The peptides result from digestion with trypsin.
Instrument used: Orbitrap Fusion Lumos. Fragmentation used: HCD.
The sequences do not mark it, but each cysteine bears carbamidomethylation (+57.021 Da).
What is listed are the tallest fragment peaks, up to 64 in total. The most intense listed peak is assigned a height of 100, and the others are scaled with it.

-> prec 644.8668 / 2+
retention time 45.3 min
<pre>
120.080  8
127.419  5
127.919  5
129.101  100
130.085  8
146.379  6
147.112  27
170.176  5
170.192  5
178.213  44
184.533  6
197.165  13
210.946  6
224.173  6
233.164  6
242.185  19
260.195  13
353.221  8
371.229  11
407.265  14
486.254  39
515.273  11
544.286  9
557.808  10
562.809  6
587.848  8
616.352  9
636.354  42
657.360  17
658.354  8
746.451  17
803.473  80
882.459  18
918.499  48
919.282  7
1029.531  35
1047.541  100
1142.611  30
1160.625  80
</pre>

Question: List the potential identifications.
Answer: KLEDGPK[+114.0429]FLK - high

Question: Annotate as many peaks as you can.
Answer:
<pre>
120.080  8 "immonium F"
127.419  5 "unassigned"
127.919  5 "unassigned"
129.101  100 "y_1-H2O"
130.085  8 "y_1-NH3"
146.379  6 "unassigned"
147.112  27 "y_1"
170.176  5 "unassigned"
170.192  5 "unassigned"
178.213  44 "unassigned"
184.533  6 "unassigned"
197.165  13 "unassigned"
210.946  6 "unassigned"
224.173  6 "b_2-H2O"
233.164  6 "unassigned"
242.185  19 "b_2"
260.195  13 "y_2"
353.221  8 "unassigned"
371.229  11 "b_3"
407.265  14 "y_3"
486.254  39 "b_4"
515.273  11 "b_8++"
544.286  9 "GPK[+114.0429]F internal"
557.808  10 "unassigned"
562.809  6 "b_9-H2O++"
587.848  8 "unassigned"
616.352  9 "unassigned"
636.354  42 "parent-NH3++"
657.360  17 "unassigned"
658.354  8 "unassigned"
746.451  17 "y_5"
803.473  80 "y_6"
882.459  18 "b_7"
918.499  48 "y_7"
919.282  7 "unassigned"
1029.531  35 "b_8"
1047.541  100 "y_8"
1142.611  30 "b_9"
1160.625  80 "y_9"
</pre>

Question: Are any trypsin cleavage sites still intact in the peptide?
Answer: Missed cleavage count: 1; located after K1.

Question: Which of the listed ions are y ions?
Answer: y1, y2, y3, y5, y6, y7, y8 and y9.